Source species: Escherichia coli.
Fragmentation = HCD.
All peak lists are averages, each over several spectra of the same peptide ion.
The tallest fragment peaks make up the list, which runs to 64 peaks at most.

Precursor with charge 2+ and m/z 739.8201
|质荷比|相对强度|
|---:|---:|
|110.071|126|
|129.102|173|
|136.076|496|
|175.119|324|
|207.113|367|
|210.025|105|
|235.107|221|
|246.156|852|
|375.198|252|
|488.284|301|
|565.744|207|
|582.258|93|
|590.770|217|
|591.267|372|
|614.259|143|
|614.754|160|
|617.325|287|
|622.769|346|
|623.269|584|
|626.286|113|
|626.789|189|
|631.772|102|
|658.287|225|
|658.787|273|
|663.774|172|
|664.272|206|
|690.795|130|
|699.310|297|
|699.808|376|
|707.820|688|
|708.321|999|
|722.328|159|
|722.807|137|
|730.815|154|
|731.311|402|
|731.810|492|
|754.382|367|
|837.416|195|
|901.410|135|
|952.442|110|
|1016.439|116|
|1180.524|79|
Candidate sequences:
1. YANNDM[Oxidation]HELEAR	0.99
Modified residues: oxidation on M6
Elemental formula: C60H91N19O23S
Theoretical neutral mass: 1477.6256 Da
Intensity explained: 74%
Residues whose order the peaks leave open: none
Fragment ions: 110.07 -> imm(H), 136.08 -> imm(Y), 175.12 -> y1, 207.11 -> a2, 235.11 -> b2, 246.16 -> y2, 375.20 -> y3, 488.28 -> y4, 565.74 -> y9++, 590.77 -> y10-CH4SO++, 614.26 -> y10-NH3++, 614.75 -> y10-NH3++ isotope, 617.33 -> y5, 622.77 -> y10++, 626.29 -> y11-CH4SO++, 658.29 -> y11++, 658.79 -> y11++ isotope, 707.82 -> precursor-CH4SO++, 708.32 -> precursor-CH4SO++ isotope, 730.82 -> precursor-H2O++, 731.31 -> precursor-NH3++, 731.81 -> precursor-NH3++ isotope, 754.38 -> y6, 837.42 -> y7-CH4SO, 901.41 -> y7, 952.44 -> y8-CH4SO, 1016.44 -> y8, 1180.52 -> y10-CH4SO